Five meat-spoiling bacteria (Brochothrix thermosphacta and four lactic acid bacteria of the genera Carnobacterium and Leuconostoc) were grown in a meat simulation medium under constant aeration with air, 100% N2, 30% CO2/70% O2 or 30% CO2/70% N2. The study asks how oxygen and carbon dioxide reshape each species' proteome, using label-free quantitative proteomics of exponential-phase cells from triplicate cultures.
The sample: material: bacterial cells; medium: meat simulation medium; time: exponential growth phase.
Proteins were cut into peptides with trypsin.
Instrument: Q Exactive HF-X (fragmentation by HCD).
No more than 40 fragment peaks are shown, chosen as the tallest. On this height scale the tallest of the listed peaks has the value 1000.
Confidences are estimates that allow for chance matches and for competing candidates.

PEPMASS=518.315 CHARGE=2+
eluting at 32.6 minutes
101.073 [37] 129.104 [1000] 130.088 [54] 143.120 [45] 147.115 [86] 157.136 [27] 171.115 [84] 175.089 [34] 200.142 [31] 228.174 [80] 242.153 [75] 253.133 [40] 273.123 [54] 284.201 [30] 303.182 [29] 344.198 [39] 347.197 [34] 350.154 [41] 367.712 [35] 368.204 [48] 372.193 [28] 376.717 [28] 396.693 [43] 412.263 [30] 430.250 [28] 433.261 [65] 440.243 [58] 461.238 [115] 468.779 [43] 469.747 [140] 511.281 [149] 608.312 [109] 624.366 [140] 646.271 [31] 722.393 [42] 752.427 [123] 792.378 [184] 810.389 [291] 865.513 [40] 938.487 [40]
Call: VAIQIAHAGR, probability 0.95
Modified residues: none
Chemical formula: C45H78N16O12
Share of listed intensity explained: 26%
Bond coverage: 7 of 9
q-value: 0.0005
From protein: NADH:flavin oxidoreductase/NADH oxidase (yqjM, A0A1D2KKF0)
Residues: 99-108
Neutral mass: 1034.615 Da
Order not shown by the fragments: A8-R10
Fragment annotation: 303.182 y3 +AGR; 440.243 y4 +H; 511.281 y5 +A; 624.366 y6 +I; 752.427 y7 +Q; 376.717 y7^2; 865.513 y8 +I; 433.261 y8^2; 468.779 y9^2 +A; 171.115 b2 +VA; 284.201 b3 +I; 412.263 b4 +Q; 368.204 y7-NH3^2; 143.120 a2; 101.073 Imm-Q